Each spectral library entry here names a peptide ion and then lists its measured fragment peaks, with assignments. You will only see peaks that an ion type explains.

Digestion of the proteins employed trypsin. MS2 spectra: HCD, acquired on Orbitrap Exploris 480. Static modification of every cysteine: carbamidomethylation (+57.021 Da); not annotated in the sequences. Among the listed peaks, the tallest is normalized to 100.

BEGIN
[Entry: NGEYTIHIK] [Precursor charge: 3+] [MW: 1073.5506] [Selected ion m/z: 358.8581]
|m/z|INTENSITY [%]|assignment|
|:-:|:-:|:-:|
|110.071|30|imm(H)|
|129.102|71|y1-H2O|
|130.086|26|y1-NH3|
|136.076|71|imm(Y)|
|147.113|74|y1|
|155.045|18|b2-NH3|
|199.131|12|y3++|
|242.187|12|y2-H2O|
|260.197|100|y2|
|306.198|24|y5++|
|387.731|11|y6++|
|397.256|33|y3|
|510.338|21|y4|
|611.387|23|y5|
|774.449|12|y6|
END
Match probability: 99%